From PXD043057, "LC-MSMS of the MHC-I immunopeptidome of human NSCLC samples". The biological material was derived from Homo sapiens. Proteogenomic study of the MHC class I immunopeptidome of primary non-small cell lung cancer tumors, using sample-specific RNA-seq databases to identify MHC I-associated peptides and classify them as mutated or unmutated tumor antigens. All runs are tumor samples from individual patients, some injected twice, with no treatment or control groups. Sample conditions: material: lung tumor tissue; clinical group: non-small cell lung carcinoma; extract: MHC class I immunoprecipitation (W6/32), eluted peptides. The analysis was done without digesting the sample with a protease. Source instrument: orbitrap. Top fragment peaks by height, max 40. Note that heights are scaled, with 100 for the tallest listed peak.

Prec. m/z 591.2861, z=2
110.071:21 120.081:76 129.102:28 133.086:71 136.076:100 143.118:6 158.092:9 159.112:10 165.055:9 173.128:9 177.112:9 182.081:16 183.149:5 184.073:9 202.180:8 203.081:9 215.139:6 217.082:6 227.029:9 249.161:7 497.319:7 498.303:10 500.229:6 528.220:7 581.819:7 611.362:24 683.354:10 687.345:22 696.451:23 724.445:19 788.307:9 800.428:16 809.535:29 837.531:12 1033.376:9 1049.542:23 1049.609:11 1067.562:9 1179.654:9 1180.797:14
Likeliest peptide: MSYISYVRY
Match probability: 90%
Elemental formula: C55H80N12O15S; Calculated mass: 1180.5587 Da; Intensity explained: 22%; Cleavages seen: 3 of 8; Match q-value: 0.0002; Protein match: ATP-binding cassette sub-family G member 1 (ABCG1, P45844); Protein positions: 596-604; Species: Homo sapiens; Measured neutral mass: 1180.558 Da; Stretches of unproven order: M1-Y3, S5-R8
Peak identities: 136.076 immonium Y, 687.345 y5, 182.081 y1, 800.428 y6